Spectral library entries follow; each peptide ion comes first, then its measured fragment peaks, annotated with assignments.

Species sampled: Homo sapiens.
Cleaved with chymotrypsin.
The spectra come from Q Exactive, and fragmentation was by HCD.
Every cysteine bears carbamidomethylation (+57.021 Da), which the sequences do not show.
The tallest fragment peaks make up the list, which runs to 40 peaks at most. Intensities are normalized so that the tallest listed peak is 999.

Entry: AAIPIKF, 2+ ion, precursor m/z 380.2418
120.081: 445 [Imm-F]
129.102: 839
132.102: 424
136.076: 222
143.082: 298 [b2]
143.118: 239
166.086: 172 [y1]
181.061: 113
182.081: 142
183.149: 362
188.071: 151
189.123: 314
197.128: 93
199.071: 77
211.144: 424
214.155: 93
216.098: 539
242.150: 689
242.186: 128
252.663: 249 [y4++]
256.092: 79
256.166: 89 [b3]
273.119: 108
277.155: 120 [y2-NH3]
294.181: 999 [y2]
299.171: 106
300.153: 74
311.172: 100
318.146: 120
327.239: 87
329.182: 69
339.239: 246 [internal-PIK]
340.150: 72
355.236: 80
387.186: 178
404.213: 102
407.267: 77 [y3]
442.235: 112
504.318: 962 [y4]
617.403: 134 [y5]
Conf.: 0.90
Other contenders: AALIKPF, probability 0.10

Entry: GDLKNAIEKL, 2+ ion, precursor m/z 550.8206
120.081: 126
129.102: 999
132.102: 63 [y1]
136.076: 60
169.134: 48
174.087: 64
182.081: 49
187.144: 75
195.088: 83
199.180: 47
202.082: 93
229.155: 79
240.134: 266
242.186: 67 [y2-H2O]
258.145: 63 [a3]
260.197: 200 [y2]
297.156: 74
299.172: 59 [internal-NAI]
315.166: 84
371.230: 71 [y3-H2O]
389.239: 64 [y3]
408.253: 93 [y7++]
428.213: 48 [internal-NAIE]
464.795: 200 [y8++]
476.262: 133 [b9-H2O++]
494.277: 93
554.293: 53
556.309: 47
599.314: 107 [b6]
669.389: 49 [y6-H2O]
673.351: 51
684.406: 50 [a7]
687.403: 149 [y6]
697.436: 87
712.402: 101 [b7]
719.348: 54
768.426: 46
786.434: 82
815.499: 91 [y7]
841.440: 106 [b8]
Conf.: 0.99

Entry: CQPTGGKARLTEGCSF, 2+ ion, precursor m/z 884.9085
129.102: 43
133.043: 127 [a1]
178.064: 448
181.061: 89
198.087: 100
253.118: 69 [y2]
271.086: 56 [b2-H2O]
272.070: 103 [b2-NH3]
289.096: 557 [b2]
441.242: 46
498.339: 43
569.373: 40
614.808: 100
640.414: 74
641.814: 39 [y12++]
650.327: 54 [b12++]
658.326: 83
731.857: 88 [y14-H2O++]
740.863: 895 [y14++]
753.497: 160
758.850: 52 [b14++]
795.886: 41 [y15-H2O++]
796.381: 64 [y15-NH3++]
802.369: 73 [b15++]
821.883: 102
830.391: 38
867.391: 41
875.902: 143 [parent-H2O++]
876.397: 244 [parent-NH3++]
969.444: 46 [y8]
1011.563: 48
1040.482: 121 [y9]
1170.609: 38 [b11]
1225.601: 89 [y11]
1228.605: 37
1282.619: 197 [y12]
1299.653: 46 [b12]
1383.677: 94 [y13]
1462.716: 44 [y14-H2O]
1480.721: 999 [y14]
Conf.: 0.99

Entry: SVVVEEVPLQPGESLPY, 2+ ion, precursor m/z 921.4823
187.107: 54 [b2]
229.118: 42 [internal-VE]
259.093: 24 [internal-EE]
279.134: 999 [y2]
284.124: 100 [internal-PGE]
286.176: 120 [b3]
337.187: 25
339.202: 168 [internal-PLQ]
353.145: 71
358.160: 100 [internal-VEE]
367.234: 26 [b4-H2O]
371.157: 53 [internal-PGES]
385.244: 69 [b4]
392.217: 25 [y3]
397.209: 32
438.234: 25
456.245: 63
457.231: 79 [internal-VVEE]
466.228: 103
484.241: 162 [internal-PGESL]
496.272: 61 [b5-H2O]
514.288: 56 [b5]
526.249: 91
544.261: 60
556.300: 35
622.319: 66 [internal-PLQPGE]
625.319: 173 [b6-H2O]
643.328: 200 [b6]
691.341: 35
696.371: 24
709.350: 42
724.386: 84 [b7-H2O]
742.397: 114 [b7]
762.366: 277 [y7]
794.442: 32
804.420: 75
822.434: 140
981.527: 37
1080.600: 53 [b10]
1100.565: 110 [y10]
Conf.: 0.99

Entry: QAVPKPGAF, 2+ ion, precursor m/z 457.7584
120.081: 394 [Imm-F]
129.102: 531
132.102: 116
136.076: 278
154.097: 130
155.081: 195 [internal-PG]
165.054: 93
166.086: 299 [y1]
172.108: 144 [a2]
173.128: 86
182.080: 133
182.093: 311 [b2-H2O]
183.076: 89 [b2-NH3]
200.103: 196 [b2]
223.154: 76
226.119: 204 [internal-PGA]
226.155: 267 [internal-PK]
229.154: 88
249.160: 165
251.151: 79
254.148: 98 [b5-NH3++]
281.161: 230 [b3-H2O]
282.143: 84 [b3-NH3]
299.171: 130 [b3]
302.149: 98
308.676: 367 [y6++]
345.224: 85
375.216: 103 [b8++]
382.208: 89
391.197: 999 [y4]
401.711: 80
429.258: 314
448.753: 579 [parent-H2O++]
451.268: 123 [internal-PKPGA]
519.294: 137 [y5]
614.269: 103
616.345: 786 [y6]
665.361: 145
715.413: 228 [y7]
778.448: 160
Conf.: 0.99